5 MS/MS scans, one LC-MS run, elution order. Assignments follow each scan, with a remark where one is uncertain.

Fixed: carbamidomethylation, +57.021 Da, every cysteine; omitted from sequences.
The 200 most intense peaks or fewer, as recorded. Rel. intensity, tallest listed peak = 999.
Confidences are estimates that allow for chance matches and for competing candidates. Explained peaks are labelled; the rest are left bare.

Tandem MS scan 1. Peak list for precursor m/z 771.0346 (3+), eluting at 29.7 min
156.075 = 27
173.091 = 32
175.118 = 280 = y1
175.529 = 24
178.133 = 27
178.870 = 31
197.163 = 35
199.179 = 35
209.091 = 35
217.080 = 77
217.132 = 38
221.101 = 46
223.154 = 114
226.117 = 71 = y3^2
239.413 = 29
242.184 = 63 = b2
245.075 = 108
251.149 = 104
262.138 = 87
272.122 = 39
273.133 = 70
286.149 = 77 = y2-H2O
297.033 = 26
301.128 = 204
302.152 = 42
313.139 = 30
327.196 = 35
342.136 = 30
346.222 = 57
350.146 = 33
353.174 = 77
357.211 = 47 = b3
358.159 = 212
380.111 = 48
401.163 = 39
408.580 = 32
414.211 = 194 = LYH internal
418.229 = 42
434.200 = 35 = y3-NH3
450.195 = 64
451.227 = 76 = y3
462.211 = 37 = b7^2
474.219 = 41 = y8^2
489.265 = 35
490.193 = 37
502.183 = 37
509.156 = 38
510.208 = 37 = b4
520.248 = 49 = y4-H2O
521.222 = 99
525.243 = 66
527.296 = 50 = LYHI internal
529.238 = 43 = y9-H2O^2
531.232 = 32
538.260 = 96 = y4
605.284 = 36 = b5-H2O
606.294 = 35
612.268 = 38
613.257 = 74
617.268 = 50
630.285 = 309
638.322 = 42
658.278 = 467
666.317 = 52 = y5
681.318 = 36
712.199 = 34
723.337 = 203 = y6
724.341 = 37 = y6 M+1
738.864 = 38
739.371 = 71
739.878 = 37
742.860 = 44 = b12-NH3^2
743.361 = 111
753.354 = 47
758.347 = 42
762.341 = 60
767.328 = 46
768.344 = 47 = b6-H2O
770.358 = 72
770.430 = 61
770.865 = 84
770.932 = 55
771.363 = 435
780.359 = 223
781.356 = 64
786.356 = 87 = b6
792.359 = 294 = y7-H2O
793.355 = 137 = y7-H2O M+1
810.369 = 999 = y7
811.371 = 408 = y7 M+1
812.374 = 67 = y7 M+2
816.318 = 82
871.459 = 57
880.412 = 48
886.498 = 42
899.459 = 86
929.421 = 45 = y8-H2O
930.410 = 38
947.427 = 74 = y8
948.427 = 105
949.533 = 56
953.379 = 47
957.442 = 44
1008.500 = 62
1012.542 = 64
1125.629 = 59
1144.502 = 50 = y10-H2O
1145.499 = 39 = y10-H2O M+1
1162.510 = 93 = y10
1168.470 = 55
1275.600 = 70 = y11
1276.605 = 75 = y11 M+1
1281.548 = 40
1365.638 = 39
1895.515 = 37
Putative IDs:
1. LKDELYHIISQHSGQSFER, carrying an aluminium ion in place of three protons (+23.958 Da) at an undetermined site (0.90)
Measured neutral mass: 2310.082 Da

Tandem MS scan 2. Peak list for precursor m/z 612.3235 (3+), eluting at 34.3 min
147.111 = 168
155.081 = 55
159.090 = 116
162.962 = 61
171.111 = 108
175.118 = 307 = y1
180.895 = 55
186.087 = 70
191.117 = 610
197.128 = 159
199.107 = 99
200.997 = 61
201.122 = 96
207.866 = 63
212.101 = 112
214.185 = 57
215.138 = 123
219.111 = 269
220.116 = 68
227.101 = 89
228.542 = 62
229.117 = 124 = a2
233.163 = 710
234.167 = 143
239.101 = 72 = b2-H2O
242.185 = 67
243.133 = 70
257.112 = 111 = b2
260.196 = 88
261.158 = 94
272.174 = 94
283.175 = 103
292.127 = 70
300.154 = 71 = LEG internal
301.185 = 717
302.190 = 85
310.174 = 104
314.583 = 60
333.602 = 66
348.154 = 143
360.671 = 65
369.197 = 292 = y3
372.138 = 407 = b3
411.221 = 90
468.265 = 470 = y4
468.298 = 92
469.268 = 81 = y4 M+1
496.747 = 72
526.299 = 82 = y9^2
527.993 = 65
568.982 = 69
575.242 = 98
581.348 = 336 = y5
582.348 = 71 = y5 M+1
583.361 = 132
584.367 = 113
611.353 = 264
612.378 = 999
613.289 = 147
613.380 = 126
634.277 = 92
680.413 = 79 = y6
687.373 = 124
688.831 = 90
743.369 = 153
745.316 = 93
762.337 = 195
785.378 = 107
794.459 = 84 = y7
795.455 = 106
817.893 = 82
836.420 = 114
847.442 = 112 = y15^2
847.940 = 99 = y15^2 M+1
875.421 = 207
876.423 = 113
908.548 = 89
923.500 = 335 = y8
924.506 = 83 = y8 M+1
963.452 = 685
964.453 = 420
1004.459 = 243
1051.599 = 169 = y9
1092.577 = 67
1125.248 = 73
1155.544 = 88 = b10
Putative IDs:
1. (ac)-VDDLEGLKENVIVGHR (0.85)
Calculated mass: 1833.9585 Da
Measured neutral mass: 1833.949 Da
Residues whose order the peaks leave open: L4-L7, G14-H15

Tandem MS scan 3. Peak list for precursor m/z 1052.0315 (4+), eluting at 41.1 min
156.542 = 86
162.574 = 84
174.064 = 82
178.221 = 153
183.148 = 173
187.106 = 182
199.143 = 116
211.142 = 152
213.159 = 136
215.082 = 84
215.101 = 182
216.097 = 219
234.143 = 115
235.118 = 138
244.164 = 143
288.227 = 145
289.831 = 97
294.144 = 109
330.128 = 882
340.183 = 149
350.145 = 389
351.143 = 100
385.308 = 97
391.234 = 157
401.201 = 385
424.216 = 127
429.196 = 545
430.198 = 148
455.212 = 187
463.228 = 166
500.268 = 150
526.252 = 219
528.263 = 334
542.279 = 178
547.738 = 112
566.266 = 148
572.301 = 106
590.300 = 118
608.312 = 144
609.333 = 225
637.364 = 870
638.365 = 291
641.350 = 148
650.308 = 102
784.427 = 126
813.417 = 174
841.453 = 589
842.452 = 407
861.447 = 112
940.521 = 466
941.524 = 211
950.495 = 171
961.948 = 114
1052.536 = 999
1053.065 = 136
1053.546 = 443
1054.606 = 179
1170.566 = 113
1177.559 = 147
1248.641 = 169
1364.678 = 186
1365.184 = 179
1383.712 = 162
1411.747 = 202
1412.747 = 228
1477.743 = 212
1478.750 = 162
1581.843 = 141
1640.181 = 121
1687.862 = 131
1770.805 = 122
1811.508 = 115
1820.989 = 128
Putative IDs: unidentified
Measured neutral mass: 4204.097 Da

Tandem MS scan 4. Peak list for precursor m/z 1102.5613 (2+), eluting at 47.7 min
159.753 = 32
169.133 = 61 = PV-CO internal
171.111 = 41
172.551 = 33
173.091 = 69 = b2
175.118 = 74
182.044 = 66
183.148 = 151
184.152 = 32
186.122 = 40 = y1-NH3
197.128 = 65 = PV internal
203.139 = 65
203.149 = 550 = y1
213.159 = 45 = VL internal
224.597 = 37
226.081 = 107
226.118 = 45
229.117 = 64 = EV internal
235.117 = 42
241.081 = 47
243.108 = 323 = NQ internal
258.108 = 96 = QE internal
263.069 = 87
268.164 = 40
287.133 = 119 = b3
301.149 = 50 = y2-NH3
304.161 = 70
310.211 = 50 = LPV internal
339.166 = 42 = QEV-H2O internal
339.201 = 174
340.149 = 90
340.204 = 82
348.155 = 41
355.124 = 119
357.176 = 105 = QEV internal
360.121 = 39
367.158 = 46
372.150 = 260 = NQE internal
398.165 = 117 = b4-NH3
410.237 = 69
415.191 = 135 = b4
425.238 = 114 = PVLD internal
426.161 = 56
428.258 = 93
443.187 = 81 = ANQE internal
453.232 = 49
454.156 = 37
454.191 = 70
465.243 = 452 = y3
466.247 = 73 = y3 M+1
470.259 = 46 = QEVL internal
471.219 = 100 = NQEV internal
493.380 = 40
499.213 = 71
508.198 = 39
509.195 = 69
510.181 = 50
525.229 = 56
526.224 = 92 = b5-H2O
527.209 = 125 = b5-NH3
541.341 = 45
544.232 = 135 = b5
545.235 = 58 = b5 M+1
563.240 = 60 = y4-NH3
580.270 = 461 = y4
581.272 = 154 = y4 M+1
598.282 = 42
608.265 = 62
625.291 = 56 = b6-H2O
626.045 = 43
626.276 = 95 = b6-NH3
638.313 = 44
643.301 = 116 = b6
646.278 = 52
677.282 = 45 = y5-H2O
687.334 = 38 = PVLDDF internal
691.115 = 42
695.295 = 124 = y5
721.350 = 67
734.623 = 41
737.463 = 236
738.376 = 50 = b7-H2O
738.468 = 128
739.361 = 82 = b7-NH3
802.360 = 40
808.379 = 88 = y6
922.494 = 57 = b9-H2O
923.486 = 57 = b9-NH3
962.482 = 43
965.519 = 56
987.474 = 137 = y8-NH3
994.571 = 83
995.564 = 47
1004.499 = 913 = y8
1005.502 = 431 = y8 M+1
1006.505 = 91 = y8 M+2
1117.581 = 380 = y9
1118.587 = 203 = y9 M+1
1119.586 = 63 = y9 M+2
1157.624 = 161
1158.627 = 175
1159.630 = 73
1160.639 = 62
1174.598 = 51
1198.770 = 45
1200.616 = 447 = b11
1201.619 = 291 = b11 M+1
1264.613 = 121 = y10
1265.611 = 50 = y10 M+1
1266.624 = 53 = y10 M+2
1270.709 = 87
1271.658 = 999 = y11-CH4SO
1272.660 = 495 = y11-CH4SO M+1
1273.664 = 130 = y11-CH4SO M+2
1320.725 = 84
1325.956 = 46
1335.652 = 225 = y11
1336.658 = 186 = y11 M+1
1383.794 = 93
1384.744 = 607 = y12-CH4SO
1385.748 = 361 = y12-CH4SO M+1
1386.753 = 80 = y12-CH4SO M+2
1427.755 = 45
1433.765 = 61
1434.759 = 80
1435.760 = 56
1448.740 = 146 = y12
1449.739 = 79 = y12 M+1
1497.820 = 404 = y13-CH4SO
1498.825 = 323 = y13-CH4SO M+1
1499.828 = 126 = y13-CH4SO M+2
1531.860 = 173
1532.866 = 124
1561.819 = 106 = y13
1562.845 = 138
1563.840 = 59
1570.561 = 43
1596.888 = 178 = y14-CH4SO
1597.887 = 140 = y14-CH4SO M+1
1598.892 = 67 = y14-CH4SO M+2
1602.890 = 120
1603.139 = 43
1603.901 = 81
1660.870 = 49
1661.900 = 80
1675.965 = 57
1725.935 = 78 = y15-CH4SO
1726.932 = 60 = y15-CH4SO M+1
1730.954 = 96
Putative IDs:
1. TANQEVLLAM(ox)LPVLDDFDR(me2) (0.90)
Calculated mass: 2203.1195 Da
Measured neutral mass: 2203.108 Da
Residues whose order the peaks leave open: T1-A2, P12-V13, F17-D18

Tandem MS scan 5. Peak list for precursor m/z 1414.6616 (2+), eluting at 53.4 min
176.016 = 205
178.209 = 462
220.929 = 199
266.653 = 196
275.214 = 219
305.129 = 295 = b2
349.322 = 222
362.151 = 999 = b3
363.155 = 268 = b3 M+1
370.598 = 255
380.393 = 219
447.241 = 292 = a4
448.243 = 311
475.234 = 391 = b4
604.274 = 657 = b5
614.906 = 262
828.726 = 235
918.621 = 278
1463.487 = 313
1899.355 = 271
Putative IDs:
1. (+26)-MFGIEPVIAMVSYSNFGSSTHQNASK (0.40)
Measured neutral mass: 2827.309 Da

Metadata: Sampled organism(s): Flavobacterium johnsoniae UW101. The peptides result from digestion with trypsin. Note that the instrument was Orbitrap Fusion Lumos.